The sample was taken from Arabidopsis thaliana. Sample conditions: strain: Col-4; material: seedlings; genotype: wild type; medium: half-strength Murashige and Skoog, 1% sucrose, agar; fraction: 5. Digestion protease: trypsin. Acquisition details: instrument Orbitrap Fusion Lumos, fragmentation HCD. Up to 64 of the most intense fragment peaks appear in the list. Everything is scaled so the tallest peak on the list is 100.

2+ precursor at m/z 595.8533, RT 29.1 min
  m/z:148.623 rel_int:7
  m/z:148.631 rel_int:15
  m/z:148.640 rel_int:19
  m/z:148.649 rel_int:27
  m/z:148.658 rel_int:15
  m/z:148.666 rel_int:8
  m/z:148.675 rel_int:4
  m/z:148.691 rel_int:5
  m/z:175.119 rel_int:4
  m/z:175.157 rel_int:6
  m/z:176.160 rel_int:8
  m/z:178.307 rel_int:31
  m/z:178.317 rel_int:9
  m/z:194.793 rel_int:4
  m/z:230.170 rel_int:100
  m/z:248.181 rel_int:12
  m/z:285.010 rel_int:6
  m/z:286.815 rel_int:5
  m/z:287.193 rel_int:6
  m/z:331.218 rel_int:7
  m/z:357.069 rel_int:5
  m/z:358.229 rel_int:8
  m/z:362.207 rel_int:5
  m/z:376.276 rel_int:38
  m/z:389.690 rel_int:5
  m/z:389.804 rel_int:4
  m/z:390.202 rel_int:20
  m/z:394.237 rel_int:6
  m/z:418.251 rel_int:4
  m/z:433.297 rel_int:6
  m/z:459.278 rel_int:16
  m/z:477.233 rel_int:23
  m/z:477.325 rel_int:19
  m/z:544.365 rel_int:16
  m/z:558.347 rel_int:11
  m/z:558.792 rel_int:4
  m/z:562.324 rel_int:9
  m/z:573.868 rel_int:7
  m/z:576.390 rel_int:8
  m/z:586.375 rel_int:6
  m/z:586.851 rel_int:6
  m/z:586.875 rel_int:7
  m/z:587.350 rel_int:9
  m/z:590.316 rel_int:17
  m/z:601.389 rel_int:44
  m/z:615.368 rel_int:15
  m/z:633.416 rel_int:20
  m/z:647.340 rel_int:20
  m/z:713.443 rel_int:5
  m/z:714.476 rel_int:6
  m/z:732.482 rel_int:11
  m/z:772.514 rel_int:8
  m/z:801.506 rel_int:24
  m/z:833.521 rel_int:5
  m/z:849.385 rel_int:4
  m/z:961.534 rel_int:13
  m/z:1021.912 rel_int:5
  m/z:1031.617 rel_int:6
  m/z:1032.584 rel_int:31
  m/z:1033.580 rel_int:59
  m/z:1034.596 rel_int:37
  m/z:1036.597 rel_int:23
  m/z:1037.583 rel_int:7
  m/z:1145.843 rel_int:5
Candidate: (tmt)-C(cam)SLGPAK(tmt)
Match confidence: 98%
Precursor error: +2.2 ppm; Explained intensity: 37%; Cleavages seen: 5 of 6
Ion assignments: 230.170: whole tag | 362.207: a1 | 376.276: y1 | 390.202: b1 | 477.233: b2 | 544.365: y3 | 562.324: a3 | 586.851: prec-H2O^2 | 587.350: prec-H2O^2+i | 590.316: b3 | 601.389: y4 | 647.340: b4 | 714.476: y5 | 801.506: y6